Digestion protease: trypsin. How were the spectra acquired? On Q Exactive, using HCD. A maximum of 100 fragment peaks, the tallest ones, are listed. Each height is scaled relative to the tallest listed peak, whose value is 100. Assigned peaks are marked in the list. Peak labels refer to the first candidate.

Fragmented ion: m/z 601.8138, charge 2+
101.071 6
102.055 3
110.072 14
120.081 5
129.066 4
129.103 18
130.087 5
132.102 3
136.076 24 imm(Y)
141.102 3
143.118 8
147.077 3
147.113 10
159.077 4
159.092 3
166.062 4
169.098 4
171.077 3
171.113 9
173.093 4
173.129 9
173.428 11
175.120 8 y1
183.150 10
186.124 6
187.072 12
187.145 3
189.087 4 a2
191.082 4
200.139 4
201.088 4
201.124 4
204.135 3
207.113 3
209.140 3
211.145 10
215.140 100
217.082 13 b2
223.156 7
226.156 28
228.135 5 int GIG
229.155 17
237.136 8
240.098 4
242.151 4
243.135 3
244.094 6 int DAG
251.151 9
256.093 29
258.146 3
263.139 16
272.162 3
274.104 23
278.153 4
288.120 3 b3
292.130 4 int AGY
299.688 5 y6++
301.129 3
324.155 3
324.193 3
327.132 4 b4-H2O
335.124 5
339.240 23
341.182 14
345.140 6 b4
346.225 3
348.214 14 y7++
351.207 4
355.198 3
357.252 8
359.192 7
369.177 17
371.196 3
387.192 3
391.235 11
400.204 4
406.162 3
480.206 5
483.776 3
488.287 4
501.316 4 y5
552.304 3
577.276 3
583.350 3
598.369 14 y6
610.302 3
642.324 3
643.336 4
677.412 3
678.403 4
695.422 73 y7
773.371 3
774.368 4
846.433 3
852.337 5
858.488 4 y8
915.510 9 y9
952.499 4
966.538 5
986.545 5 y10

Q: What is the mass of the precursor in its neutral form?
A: 1201.613 Da, obtained as 2 × (m/z − 1.00728).

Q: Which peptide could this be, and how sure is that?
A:
- TDAGYPPGIGVR (0.99)

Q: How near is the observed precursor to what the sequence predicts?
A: Theoretical m/z 601.8118; mass error +3.2 ppm.

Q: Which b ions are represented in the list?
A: b2, b3 and b4.